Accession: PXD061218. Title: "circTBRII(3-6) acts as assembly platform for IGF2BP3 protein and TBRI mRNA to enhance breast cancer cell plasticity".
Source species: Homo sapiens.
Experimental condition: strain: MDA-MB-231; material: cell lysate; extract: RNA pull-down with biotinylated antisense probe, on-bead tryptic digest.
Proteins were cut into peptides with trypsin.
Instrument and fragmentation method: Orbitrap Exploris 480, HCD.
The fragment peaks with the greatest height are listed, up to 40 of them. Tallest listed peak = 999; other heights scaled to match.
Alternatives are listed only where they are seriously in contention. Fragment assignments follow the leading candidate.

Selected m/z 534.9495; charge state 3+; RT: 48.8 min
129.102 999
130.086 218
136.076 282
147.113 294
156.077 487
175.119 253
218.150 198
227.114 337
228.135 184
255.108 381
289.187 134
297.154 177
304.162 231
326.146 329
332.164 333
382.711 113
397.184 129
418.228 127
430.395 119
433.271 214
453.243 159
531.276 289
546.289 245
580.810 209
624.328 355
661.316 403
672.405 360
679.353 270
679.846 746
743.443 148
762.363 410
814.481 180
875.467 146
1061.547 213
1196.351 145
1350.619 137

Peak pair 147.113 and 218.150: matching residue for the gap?
The difference is 71.037, which corresponds to alanine (A), residue mass 71.037.

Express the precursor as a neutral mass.
Computed: 1601.827 Da. Method: (m/z − 1.00728) × 3.

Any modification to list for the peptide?
No modification to report.

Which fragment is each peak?
147.11 -> y1 +K, 218.15 -> y2 +A, 289.19 -> y3 +A, 418.23 -> y4 +E, 1061.55 -> y10, 531.28 -> y10 2+, 580.81 -> y11 2+ +V, 624.33 -> y12 2+ +S, 228.14 -> b3 +AGV, 129.10 -> y1-H2O, 130.09 -> y1-NH3, 679.35 -> y13-H2O 2+, 679.85 -> y13-NH3 2+

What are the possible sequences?
AGVQSVGEKESLEAAK (confidence 0.99)

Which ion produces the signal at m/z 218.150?
At m/z 218.150 the ion is y2, which denotes the last 2 residues (AK), charge 1+.

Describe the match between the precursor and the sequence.
The deviation from the calculated m/z of 534.9493 is +0.4 ppm.